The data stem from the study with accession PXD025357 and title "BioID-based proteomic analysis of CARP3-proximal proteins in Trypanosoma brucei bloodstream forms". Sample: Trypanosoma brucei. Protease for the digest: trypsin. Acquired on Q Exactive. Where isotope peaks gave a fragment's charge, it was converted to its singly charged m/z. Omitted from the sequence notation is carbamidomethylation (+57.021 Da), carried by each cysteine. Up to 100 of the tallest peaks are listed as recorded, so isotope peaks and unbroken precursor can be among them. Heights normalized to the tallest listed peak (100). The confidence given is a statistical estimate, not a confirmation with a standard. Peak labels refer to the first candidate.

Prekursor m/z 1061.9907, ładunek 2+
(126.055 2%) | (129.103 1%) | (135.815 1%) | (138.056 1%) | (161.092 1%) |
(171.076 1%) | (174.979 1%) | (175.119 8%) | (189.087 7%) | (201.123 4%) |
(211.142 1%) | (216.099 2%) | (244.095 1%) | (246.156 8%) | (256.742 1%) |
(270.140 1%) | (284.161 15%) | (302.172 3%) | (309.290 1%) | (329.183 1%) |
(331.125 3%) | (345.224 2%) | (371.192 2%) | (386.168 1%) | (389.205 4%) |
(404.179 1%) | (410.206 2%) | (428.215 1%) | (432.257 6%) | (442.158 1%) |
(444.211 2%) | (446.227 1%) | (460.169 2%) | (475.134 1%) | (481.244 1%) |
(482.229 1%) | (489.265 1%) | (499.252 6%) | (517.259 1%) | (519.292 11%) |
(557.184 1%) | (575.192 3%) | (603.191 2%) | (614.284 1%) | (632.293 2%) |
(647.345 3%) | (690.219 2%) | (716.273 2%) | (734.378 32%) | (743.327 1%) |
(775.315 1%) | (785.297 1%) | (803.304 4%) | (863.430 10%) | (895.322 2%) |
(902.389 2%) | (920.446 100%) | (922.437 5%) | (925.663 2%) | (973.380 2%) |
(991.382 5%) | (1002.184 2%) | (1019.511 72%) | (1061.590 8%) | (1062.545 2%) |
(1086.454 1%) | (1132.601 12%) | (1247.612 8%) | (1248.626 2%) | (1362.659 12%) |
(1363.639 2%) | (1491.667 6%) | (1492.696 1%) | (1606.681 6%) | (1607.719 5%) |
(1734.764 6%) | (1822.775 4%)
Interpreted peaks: 161.092 [a_2]; 171.076 [b_2-H2O]; 175.119 [y_1]; 189.087 [b_2]; 201.123 [internal-LS]; 216.099 [internal-SQ]; 244.095 [internal-GAD]; 246.156 [y_2]; 284.161 [b_3-H2O]; 302.172 [b_3]; 329.183 [internal-LSGA]; 331.125 [internal-SGAD]; 345.224 [y_3]; 371.192 [b_4-H2O]; 389.205 [b_4]; 428.215 [b_5-H2O]; 432.257 [y_4]; 446.227 [b_5]; 475.134 [internal-DEDD]; 489.265 [a_6]; 499.252 [b_6-H2O]; 517.259 [b_6]; 519.292 [y_5]; 614.284 [b_7-H2O]; 632.293 [b_7]; 647.345 [y_6]; 734.378 [y_7]; 743.327 [b_8-H2O]; 863.430 [y_8]; 902.389 [y_18-H2O++]; 920.446 [y_9]; 973.380 [b_10-H2O]; 991.382 [b_10]; 1019.511 [y_10]; 1086.454 [b_11-H2O]; 1132.601 [y_11]; 1247.612 [y_12]; 1248.626 [y_12 isotope]; 1362.659 [y_13]; 1491.667 [y_14]; 1734.764 [y_17]
Proposed sequence: STLSGADEDDIVGESQSSVAR (0.99)
PTMs: none | Molecular formula: C84H139N25O39 | Mass error: +0.3 ppm | Matched intensity: 83% | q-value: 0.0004 | Taxon: Trypanosoma brucei | Order not shown by the fragments: S1-T2